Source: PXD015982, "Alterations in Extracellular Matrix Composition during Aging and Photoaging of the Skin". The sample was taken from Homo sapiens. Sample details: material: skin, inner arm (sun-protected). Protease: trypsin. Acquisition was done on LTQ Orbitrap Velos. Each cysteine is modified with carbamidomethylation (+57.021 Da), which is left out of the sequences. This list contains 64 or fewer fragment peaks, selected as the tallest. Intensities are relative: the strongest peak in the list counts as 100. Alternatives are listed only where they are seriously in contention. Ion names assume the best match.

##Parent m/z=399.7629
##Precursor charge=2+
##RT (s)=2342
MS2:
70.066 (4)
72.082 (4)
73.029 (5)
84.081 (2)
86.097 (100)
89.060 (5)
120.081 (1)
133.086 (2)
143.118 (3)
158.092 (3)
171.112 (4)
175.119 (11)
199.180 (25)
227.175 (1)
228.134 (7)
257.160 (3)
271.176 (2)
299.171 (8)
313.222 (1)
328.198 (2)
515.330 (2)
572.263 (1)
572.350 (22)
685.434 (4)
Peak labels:
ion	m/z
y1+	175.119
y5+	515.330
y6+	572.350
y7+	685.434
b2+	227.175
y1-NH3+	158.092
y2-NH3+	257.160
y3-NH3+	328.198
a2+	199.180
int LG-CO	143.118
int LG	171.112
int LGG	228.134
int GGLA	299.171
immonium V	72.082
immonium L/I	86.097
Sequence: LLGGLAVR
Conf.: 80%
Other contenders: none of these (prob. 20%)
Measured neutral mass: 797.511 Da